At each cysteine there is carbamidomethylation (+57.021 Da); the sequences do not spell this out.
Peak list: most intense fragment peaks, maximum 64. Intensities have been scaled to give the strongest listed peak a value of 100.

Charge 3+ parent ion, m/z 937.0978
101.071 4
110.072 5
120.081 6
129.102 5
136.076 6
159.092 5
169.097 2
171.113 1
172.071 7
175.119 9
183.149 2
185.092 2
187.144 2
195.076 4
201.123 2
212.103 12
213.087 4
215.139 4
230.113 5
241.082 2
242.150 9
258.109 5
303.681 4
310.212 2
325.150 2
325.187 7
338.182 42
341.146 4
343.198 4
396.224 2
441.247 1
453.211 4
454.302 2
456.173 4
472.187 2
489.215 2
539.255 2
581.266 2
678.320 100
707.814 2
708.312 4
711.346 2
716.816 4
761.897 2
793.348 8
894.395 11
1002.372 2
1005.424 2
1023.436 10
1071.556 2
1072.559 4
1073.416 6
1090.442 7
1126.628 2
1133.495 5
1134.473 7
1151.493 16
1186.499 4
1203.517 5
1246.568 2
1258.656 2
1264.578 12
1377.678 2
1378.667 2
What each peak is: 175.119 y1 +R, 338.182 y2 +Y, 453.211 y3 +D, 581.266 y5 +GA, 678.320 y6 +P, 793.348 y7 +D, 894.395 y8 +T, 1023.436 y9 +E, 1151.493 y10 +Q, 1264.578 y11 +I, 172.071 b2 +GN, 489.215 b5 +LGM(+15.99), 1090.442 b10, 1203.517 b11 +L, 1005.424 y9-H2O, 1133.495 y10-H2O, 1134.473 y10-NH3, 1246.568 y11-H2O, 325.150 b4-NH3, 472.187 b5-NH3, 539.255 b6-CH4SO, 1002.372 b9-NH3, 1073.416 b10-NH3, 1186.499 b11-NH3, 171.113 LG internal, 185.092 DP-CO internal, 187.144 TL-CO internal, 212.103 QT-H2O internal, 213.087 DP internal, 215.139 TL internal, 230.113 QT internal, 242.150 LQ internal, 258.109 QE internal, 325.187 LQT-H2O internal, 341.146 DPGA internal, 343.198 LQT internal, 441.247 QQAL internal, 101.071 imm(Q), 136.076 imm(Y)
Peptide candidates:
  GNLGM(+15.99)NCQQALQTLIQETDPGADYR | firm
Elemental formula: C115H185N35O43S2; Precursor mass error: -3.2 ppm; Protein: Golgi apparatus protein 1 (GLG1, Q92896); Stretches of unproven order: G1-N2, L3-M5, N6-A10, Q12-L14, G21-A22

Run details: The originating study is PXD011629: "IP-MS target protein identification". The sample: material: SDS-PAGE gel band of immunoprecipitate; treatment: immunoprecipitation with monoclonal antibody; extract: antibody pull-down, in-gel digest. Proteolysis was carried out with trypsin. Fragmentation used: HCD.